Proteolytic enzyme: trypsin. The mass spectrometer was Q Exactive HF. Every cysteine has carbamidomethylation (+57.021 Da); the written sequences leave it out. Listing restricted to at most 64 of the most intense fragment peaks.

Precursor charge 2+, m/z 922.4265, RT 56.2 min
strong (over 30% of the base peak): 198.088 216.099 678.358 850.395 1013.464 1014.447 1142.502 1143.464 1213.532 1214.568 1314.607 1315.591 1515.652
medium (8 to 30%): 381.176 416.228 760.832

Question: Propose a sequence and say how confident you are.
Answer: QSISNTAEYGDYVSGPR (confidence 0.99)

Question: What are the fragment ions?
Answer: {"1013.464": "y9", "678.358": "y6", "1213.532": "y11", "1142.502": "y10", "1515.652": "b14", "850.395": "y8", "216.099": "b2", "198.088": "b2-H2O", "1314.607": "y12", "416.228": "y4"}

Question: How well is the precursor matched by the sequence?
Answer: Error in ppm: 0.0 (calculated m/z 922.4265).

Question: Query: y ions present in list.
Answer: y4, y6, y8, y9, y10, y11 and y12.

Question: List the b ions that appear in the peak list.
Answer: b2 and b14.